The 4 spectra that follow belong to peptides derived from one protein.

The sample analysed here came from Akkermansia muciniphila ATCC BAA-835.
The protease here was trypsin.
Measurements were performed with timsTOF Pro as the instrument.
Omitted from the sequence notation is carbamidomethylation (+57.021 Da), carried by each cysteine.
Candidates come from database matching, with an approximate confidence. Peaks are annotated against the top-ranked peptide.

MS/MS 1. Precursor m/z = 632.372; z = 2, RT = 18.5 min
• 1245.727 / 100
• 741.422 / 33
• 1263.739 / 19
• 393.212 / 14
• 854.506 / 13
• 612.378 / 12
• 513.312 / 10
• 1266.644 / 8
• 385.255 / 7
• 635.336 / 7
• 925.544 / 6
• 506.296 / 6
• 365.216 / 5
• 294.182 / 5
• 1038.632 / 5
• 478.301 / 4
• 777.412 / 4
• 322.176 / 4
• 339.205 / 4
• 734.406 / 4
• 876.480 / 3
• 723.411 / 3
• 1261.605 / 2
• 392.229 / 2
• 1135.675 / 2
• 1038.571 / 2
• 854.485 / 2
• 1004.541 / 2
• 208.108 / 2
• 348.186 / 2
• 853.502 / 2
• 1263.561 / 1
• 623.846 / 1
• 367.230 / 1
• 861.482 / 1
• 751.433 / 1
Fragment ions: 208.108 b2-H2O+, 322.176 b3-NH3+, 339.205 b3+, 385.255 y3+, 392.229 b4-H2O+, 393.212 b4-NH3+, 506.296 b5-NH3+, 513.312 y4+, 612.378 y5+, 635.336 b6-NH3+, 723.411 y6-H2O+, 734.406 b7-NH3+, 741.422 y6+, 751.433 b7+, 854.506 y7+, 861.482 b8-H2O+, 925.544 y8+, 1038.632 y9+, 1135.675 y10+, 1263.739 precursor+
Peptide: QPLAIEVQPLR, very strong

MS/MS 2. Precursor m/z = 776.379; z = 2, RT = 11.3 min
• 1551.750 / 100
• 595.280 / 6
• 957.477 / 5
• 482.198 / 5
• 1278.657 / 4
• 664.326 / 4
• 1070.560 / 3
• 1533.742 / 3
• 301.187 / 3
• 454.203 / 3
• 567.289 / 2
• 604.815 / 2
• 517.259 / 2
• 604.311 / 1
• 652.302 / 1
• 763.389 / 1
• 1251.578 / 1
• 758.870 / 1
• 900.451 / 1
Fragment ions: 301.187 y3+, 454.203 a5+, 482.198 b5+, 517.259 y5+, 567.289 a6+, 595.280 b6+, 604.311 y11++, 652.302 b7+, 664.326 y6+, 763.389 y7+, 900.451 y8+, 957.477 y9+, 1070.560 y10+, 1251.578 b12+, 1278.657 y12+, 1551.750 precursor+
Peptide: TGDAHLGHVFTDGPK, very strong

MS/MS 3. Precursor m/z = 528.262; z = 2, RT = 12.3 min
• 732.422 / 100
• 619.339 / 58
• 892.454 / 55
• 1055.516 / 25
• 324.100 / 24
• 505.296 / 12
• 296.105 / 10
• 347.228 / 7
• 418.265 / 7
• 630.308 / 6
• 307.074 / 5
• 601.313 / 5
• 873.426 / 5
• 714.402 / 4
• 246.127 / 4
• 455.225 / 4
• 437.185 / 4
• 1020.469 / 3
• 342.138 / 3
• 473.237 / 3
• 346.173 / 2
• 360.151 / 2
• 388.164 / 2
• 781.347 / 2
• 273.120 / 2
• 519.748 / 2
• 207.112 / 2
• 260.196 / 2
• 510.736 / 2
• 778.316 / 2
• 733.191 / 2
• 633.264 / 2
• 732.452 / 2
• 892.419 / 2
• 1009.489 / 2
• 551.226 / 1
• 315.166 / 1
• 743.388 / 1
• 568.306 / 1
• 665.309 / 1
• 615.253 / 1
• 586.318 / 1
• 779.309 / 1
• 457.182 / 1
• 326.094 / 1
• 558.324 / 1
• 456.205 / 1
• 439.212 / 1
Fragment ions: 260.196 y2+, 273.120 int. NSA, 296.105 a2+, 315.166 int. INS, 324.100 b2+, 347.228 y3+, 360.151 int. NSAS, 388.164 int. CIN, 418.265 y4+, 437.185 b3+, 505.296 y5+, 519.748 precursor-NH3++, 551.226 b4+, 619.339 y6+, 732.422 y7+, 778.316 b7-H2O+, 892.454 y8+, 1055.516 precursor+
Peptide: YCINSASLK, very strong

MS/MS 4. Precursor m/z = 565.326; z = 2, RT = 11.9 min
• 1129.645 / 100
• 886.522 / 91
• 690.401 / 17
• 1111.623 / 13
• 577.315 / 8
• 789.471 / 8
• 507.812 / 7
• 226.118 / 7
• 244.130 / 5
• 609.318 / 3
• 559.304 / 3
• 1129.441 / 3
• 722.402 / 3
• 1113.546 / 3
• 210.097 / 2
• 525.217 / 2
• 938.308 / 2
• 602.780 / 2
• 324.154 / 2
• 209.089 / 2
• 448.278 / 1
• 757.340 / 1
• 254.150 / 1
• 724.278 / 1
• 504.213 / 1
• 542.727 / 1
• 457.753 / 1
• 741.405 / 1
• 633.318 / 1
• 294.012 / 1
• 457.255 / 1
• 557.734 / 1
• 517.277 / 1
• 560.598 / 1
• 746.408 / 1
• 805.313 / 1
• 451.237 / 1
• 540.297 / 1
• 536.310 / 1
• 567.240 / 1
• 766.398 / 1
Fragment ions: 226.118 b2-H2O+, 244.130 b2+, 324.154 b3-NH3+, 448.278 y4+, 507.812 y9++, 536.310 b5-NH3+, 559.304 y5-H2O+, 577.315 y5+, 690.401 y6+, 766.398 b7-NH3+, 789.471 y7+, 886.522 y8+, 1129.645 precursor+
Peptide: DKPVIETSLK, very strong

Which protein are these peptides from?
Multifunctional fusion protein (msrB, B2UQK3).

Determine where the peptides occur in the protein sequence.
DKPVIETSLK (152-161), QPLAIEVQPLR (169-179), TGDAHLGHVFTDGPK (315-329), YCINSASLK (336-344).

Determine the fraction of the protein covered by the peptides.
45 of 375 residues; coverage 12%.